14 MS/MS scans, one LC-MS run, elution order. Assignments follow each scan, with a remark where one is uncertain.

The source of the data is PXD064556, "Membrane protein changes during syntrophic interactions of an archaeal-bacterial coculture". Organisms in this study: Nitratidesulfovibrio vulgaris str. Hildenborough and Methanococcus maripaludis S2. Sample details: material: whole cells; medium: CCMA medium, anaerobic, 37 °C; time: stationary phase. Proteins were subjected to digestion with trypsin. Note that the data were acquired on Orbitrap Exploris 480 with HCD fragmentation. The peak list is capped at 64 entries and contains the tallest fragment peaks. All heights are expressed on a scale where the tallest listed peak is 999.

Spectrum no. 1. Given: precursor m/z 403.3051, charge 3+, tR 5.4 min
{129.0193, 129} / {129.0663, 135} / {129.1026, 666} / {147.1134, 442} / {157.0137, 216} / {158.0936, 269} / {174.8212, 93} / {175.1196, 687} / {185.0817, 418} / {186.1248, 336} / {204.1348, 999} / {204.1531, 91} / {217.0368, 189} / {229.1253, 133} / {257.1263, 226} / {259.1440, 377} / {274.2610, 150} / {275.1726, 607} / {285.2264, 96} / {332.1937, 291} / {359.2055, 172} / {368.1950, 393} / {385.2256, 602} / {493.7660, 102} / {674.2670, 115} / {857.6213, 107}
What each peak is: -
Proposed peptide: none found

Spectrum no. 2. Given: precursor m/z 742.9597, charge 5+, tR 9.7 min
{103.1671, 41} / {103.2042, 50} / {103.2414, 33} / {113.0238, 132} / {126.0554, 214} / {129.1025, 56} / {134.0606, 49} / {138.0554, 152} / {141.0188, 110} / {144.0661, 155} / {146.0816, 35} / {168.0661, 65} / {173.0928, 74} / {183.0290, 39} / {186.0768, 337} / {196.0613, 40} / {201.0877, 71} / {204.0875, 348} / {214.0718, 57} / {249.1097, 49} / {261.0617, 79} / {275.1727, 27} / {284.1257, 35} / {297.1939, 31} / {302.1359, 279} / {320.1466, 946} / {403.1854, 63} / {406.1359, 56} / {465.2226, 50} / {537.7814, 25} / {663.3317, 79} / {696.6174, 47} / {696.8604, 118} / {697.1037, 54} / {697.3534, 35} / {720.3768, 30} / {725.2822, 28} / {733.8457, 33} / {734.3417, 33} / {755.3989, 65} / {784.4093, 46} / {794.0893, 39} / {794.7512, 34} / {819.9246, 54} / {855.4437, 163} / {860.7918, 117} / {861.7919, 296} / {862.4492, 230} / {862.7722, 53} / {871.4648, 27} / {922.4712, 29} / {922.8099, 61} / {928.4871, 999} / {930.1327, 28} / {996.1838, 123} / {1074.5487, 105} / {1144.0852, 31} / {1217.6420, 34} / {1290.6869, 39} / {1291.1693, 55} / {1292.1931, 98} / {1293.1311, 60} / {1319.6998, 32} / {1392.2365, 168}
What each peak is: -
Proposed peptide: no confident match

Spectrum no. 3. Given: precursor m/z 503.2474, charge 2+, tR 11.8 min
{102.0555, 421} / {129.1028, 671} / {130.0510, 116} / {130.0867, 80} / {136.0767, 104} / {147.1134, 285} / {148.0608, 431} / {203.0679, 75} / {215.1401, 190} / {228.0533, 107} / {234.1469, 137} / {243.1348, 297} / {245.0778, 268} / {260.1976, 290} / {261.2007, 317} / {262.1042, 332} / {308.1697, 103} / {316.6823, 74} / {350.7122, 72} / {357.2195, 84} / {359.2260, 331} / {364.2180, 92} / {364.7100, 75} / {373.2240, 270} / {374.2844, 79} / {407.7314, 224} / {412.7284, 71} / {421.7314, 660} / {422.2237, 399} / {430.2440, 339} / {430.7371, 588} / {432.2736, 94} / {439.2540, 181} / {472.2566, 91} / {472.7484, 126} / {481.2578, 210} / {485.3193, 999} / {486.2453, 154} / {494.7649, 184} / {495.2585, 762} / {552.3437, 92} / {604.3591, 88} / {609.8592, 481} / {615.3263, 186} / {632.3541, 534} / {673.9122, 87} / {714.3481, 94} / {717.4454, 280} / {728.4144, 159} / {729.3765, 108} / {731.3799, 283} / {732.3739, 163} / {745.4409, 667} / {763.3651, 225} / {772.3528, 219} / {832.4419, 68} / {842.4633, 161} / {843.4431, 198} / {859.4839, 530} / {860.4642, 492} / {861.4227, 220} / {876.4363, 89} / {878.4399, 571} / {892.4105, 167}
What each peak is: -
Proposed peptide: not identified

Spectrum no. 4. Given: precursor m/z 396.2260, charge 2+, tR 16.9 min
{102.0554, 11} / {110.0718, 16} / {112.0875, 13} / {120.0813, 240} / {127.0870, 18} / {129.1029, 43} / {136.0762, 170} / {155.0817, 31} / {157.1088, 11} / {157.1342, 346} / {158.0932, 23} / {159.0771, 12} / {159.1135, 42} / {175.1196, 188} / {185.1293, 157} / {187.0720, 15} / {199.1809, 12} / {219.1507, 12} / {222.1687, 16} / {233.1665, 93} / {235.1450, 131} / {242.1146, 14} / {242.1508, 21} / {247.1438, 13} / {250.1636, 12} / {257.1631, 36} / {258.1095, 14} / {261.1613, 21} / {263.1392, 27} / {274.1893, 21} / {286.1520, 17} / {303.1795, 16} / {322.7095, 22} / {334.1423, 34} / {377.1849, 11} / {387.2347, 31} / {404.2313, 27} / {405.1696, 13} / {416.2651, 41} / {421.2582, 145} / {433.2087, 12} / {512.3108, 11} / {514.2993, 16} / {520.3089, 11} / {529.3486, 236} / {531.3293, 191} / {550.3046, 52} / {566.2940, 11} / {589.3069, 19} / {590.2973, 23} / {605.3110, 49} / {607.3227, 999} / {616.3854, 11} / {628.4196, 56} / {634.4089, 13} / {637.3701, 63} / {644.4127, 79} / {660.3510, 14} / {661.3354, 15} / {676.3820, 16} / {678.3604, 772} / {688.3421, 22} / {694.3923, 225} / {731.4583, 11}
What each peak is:
mz,ion
175.1196,y1
274.1893,y2
421.2582,y3
550.3046,y4
607.3227,y5
678.3604,y6
185.1293,b2
242.1508,b3
157.1088,y1-H2O
158.0932,y1-NH3
257.1631,y2-NH3
404.2313,y3-NH3
589.3069,y5-H2O
590.2973,y5-NH3
660.3510,y6-H2O
661.3354,y6-NH3
157.1342,a2
159.0771,internal GE-CO
187.0720,internal GE
219.1507,internal FV-CO
247.1438,internal FV
258.1095,internal AGE
334.1423,internal GEF
433.2087,internal GEFV
102.0554,E immonium
112.0875,R-NH3 immonium
120.0813,F immonium
Proposed peptide: LAGEFVR, almost certain
Protein match: Adenine specific DNA methyltransferase, putative (DVU_2175, Q72A22); Species: Nitratidesulfovibrio vulgaris

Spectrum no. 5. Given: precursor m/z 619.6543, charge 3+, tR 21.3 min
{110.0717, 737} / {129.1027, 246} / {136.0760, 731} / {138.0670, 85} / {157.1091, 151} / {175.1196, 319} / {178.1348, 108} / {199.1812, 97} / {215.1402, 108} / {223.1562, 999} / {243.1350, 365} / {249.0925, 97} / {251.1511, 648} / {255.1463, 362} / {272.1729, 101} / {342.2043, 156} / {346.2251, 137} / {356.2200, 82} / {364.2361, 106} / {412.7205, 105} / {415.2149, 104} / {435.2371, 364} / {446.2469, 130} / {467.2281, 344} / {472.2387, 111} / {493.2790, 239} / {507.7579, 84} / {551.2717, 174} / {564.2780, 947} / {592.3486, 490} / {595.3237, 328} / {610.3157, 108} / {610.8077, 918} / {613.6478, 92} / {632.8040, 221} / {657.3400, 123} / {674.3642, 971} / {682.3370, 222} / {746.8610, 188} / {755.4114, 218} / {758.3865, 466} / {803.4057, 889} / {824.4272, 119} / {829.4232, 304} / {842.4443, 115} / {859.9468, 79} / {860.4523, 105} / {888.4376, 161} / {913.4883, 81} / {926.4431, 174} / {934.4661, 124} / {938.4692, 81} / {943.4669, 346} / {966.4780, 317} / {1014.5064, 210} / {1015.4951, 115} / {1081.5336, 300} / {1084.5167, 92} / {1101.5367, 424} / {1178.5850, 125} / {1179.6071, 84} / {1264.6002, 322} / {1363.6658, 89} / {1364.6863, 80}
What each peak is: -
Proposed peptide: unassigned
Seems to contain ions of: HIIEVYSANAYKYER, 3+, precursor 619.32. Ions: y1 175.1196, b2 251.1511, b3 364.2361, y3 467.2281, b4 493.2790, b5 592.3486, y4 595.3237, b6 755.4114, y5 758.3865, y6 829.4232, b7 842.4443, y7 943.4669, y8 1014.5064, y9 1101.5367, y10 1264.6002, y11 1363.6658

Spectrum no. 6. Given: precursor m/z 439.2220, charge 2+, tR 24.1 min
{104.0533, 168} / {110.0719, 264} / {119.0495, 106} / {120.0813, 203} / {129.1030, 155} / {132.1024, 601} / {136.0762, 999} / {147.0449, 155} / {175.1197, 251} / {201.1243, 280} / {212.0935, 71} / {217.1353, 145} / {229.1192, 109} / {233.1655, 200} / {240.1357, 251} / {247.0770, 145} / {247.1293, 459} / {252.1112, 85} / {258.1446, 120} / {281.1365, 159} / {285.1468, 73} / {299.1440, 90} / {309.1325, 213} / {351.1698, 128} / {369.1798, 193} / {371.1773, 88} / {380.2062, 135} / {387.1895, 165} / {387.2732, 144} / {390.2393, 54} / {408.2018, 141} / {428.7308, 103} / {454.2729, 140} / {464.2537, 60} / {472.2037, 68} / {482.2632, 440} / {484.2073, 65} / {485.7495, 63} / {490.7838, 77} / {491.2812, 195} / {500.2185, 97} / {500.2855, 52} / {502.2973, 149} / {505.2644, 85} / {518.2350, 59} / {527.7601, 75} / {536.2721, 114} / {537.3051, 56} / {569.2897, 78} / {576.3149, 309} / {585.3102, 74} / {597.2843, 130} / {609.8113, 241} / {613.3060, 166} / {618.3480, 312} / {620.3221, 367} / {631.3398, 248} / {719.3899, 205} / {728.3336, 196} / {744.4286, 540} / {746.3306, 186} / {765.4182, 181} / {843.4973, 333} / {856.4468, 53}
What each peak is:
mz,ion
132.1024,y1
247.1293,y2
258.1446,b2
387.1895,b3
746.3306,b6
229.1192,y2-H2O
240.1357,b2-H2O
369.1798,b3-H2O
482.2632,b4-H2O
613.3060,b5-H2O
728.3336,b6-H2O
104.0533,M immonium
Proposed peptide: EKEIMDI, about even
Further peaks fit a co-eluting peptide: YGGGHVIEDLVR, 3+, precursor 438.90. Ions: y1 175.1197, y3 387.2732, y4 502.2973, y5 631.3398, y6 744.4286, y7 843.4973

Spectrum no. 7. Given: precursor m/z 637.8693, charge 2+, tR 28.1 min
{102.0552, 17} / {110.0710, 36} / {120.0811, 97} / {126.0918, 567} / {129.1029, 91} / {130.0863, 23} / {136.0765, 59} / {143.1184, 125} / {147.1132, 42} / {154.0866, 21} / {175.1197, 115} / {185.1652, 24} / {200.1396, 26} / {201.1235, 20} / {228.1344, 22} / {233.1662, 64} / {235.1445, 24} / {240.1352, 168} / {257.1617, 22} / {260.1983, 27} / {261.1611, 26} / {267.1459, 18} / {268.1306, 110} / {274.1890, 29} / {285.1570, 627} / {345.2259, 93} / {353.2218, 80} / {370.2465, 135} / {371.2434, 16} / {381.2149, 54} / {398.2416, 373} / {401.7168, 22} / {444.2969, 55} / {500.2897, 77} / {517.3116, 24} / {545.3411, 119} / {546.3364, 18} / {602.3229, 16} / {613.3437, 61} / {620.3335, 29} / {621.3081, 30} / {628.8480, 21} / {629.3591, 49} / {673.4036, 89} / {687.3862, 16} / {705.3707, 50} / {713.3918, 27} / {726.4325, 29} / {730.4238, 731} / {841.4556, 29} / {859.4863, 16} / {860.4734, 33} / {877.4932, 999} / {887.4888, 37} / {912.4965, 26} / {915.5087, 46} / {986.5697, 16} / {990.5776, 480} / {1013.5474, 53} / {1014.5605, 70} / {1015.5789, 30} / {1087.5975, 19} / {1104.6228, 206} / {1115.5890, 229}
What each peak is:
mz,ion
175.1197,y1
274.1890,y2
345.2259,y3
444.2969,y4
545.3411,y5
673.4036,y6
730.4238,y7
877.4932,y8
990.5776,y9
1104.6228,y10
285.1570,b2
398.2416,b3
713.3918,y7-NH3
859.4863,y8-H2O
860.4734,y8-NH3
1087.5975,y10-NH3
267.1459,b2-H2O
268.1306,b2-NH3
381.2149,b3-NH3
912.4965,b8-H2O
143.1184,a1
257.1617,a2
370.2465,a3
629.3591,precursor-NH3 2+
200.1396,internal NI-CO
201.1235,internal TV
228.1344,internal NI
233.1662,internal IF-CO
261.1611,internal IF
120.0811,F immonium
126.0918,K(ac)-NH3 immonium
Proposed peptide: K(+42.01)NIFGQTVAVR, almost certain
Protein match: Pyruvate:ferredoxin oxidoreductase (poR, Q726T1); Species: Nitratidesulfovibrio vulgaris

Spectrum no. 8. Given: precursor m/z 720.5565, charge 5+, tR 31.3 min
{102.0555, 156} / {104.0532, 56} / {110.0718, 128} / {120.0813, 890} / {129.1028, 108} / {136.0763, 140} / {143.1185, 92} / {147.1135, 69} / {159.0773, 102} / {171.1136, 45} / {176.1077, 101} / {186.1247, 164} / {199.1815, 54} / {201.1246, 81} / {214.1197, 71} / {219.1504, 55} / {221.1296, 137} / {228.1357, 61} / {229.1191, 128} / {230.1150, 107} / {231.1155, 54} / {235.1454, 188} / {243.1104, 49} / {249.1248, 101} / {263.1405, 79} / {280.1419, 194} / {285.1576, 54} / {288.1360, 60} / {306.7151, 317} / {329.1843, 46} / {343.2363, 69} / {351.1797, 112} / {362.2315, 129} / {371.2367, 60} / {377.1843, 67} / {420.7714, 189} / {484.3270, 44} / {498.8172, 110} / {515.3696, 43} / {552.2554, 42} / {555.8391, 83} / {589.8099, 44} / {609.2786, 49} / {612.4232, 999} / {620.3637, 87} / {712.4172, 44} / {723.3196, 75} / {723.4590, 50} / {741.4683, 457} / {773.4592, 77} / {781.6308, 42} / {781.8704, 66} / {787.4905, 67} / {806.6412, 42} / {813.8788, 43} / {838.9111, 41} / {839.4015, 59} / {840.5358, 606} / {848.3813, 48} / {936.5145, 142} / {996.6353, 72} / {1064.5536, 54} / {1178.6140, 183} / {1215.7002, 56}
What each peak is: -
Proposed peptide: none found

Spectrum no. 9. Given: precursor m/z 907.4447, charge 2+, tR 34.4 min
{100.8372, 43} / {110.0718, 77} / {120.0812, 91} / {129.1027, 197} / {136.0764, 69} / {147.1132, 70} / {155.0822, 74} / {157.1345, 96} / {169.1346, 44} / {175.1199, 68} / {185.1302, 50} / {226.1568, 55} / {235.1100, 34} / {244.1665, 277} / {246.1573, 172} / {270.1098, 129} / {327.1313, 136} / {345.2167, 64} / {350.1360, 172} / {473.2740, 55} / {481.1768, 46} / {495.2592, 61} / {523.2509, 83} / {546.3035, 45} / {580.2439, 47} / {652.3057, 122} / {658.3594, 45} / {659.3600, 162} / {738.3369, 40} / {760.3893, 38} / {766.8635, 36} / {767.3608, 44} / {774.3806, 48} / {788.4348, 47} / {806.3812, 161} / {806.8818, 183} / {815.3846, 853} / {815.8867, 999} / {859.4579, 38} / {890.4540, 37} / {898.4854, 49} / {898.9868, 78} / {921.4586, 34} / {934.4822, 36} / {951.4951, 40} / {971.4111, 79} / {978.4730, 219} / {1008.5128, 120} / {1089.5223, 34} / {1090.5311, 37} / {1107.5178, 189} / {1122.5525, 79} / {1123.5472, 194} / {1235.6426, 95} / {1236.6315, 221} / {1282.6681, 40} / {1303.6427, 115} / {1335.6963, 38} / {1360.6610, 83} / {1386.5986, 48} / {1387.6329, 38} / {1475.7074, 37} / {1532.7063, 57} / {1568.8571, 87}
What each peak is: -
Proposed peptide: unidentified

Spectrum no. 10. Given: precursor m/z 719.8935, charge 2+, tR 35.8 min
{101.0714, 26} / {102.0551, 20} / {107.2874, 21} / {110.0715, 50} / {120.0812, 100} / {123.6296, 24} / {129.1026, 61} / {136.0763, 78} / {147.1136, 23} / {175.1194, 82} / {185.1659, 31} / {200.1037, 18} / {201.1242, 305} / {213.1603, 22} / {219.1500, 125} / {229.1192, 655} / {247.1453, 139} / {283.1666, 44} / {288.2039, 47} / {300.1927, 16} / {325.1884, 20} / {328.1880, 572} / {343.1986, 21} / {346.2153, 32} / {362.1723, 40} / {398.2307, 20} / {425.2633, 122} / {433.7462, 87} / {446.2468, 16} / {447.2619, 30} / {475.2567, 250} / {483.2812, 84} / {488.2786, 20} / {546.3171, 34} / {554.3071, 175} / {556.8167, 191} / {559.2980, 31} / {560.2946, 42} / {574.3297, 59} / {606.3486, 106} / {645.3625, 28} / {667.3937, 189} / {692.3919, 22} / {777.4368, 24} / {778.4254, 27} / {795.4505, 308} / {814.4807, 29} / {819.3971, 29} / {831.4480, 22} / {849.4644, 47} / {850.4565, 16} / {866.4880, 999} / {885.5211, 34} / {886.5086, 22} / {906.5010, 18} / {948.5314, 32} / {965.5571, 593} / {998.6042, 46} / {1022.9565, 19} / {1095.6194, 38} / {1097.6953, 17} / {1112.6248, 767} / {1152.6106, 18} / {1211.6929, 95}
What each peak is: -
Proposed peptide: no reliable match

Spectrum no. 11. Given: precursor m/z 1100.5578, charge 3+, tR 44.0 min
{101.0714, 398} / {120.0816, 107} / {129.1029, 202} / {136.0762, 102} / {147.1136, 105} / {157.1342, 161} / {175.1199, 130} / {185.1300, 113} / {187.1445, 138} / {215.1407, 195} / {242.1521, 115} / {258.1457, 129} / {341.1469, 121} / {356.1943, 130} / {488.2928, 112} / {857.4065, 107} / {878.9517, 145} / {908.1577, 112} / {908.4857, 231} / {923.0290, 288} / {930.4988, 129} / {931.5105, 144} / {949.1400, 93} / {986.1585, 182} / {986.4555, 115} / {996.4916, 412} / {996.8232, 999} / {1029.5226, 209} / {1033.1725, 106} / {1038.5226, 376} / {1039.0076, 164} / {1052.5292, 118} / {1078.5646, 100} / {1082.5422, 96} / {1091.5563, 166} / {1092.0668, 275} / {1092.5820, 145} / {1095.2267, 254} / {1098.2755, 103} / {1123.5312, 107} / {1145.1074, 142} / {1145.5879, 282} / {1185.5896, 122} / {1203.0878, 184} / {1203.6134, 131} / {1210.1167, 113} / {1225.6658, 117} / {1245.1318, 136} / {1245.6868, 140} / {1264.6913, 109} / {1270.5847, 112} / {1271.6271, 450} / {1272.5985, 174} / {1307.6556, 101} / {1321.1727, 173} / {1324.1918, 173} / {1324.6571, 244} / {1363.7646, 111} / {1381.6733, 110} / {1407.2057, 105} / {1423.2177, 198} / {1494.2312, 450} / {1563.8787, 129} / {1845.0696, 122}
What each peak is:
mz,ion
175.1199,y1
930.4988,y16 2+
1245.1318,y21 2+
1381.6733,y24 2+
1494.2312,y27 2+
996.4916,y27 3+
185.1300,b2
157.1342,a2
101.0714,Q immonium
136.0762,Y immonium
996.8232,y27 3+ isotope
Proposed peptide: ALQPGADGTAEWQDTWYAAIGQLPREDAIR, about even
Further peaks fit a co-eluting peptide: NLQPALTVVNLALWQHVAGR, 2+, precursor 1100.63. Ions: b3 356.1943, y12 1363.7646, y14 1563.8787, y17 1845.0696

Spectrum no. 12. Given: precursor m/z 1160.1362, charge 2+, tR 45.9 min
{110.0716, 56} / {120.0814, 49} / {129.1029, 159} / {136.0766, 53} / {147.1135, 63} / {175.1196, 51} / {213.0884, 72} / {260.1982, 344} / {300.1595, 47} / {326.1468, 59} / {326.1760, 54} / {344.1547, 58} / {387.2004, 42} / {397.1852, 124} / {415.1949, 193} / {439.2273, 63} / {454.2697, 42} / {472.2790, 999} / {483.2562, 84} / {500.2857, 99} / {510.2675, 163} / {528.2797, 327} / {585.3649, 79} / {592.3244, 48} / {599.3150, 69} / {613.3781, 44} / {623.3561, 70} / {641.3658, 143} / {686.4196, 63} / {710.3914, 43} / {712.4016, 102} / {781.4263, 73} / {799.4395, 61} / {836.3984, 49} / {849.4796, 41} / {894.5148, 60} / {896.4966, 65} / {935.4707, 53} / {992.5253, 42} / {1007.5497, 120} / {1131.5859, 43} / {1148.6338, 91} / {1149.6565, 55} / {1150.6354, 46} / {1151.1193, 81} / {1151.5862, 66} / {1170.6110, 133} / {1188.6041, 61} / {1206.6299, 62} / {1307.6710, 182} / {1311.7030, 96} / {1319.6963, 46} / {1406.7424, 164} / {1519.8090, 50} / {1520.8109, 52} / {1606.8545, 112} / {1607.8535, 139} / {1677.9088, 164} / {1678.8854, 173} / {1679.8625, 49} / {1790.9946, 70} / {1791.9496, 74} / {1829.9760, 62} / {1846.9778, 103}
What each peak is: -
Proposed peptide: no reliable match

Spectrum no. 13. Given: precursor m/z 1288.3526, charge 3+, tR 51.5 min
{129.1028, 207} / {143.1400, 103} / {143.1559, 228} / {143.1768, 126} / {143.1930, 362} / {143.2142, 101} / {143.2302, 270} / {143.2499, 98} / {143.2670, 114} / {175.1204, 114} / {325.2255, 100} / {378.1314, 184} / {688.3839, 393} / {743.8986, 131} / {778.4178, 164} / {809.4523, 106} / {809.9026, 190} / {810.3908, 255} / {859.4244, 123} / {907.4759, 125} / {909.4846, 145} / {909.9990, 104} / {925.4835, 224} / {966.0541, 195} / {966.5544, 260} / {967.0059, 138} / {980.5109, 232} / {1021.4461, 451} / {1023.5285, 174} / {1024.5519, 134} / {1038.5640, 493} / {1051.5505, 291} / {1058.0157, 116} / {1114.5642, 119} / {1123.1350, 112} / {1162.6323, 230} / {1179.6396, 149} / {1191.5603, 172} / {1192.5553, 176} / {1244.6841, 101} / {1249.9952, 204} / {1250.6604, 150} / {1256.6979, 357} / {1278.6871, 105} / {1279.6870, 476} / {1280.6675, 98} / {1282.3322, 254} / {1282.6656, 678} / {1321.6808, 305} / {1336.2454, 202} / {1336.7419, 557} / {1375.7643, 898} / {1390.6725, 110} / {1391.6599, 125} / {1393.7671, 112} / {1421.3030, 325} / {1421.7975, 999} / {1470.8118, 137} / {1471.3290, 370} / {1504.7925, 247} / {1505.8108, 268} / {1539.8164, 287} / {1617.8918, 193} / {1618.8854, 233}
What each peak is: -
Proposed peptide: no peptide assigned
Seems to contain ions of: DFDMNGNKVGIGQLEVVDLSILEPVKAGLYEEITR, 3+, precursor 1288.01. Ions: y1 175.1204, b3 378.1314, y8 980.5109, b9 1021.4461, y10 1179.6396, y12 1375.7643, y13 1504.7925, y14 1617.8918

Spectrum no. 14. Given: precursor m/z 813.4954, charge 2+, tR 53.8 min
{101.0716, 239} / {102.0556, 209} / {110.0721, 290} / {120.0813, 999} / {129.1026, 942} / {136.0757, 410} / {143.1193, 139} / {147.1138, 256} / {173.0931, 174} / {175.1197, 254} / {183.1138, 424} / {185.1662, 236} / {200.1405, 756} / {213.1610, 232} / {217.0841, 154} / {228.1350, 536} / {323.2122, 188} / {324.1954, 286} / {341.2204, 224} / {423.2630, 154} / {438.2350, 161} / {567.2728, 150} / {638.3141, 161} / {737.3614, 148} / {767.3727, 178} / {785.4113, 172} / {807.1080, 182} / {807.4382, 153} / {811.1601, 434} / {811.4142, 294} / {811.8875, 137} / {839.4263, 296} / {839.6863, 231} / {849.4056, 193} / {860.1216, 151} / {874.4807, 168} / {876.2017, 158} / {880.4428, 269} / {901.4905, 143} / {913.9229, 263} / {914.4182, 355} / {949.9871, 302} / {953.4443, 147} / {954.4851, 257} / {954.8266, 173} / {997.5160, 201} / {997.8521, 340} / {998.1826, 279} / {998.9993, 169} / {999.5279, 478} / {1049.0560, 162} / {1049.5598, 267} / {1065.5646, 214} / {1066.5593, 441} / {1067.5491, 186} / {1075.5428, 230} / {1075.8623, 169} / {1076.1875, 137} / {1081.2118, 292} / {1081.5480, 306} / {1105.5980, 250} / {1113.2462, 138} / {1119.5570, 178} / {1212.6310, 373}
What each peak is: -
Proposed peptide: not identified
Seems to contain ions of: QVLVVDTLDQIFGKLEAEGYAK, 3+, precursor 812.78. Ions: y1 147.1138, b2 228.1350, b3 341.2204, y4 438.2350, y6 638.3141, y8 880.4428, y10 1065.5646, y11 1212.6310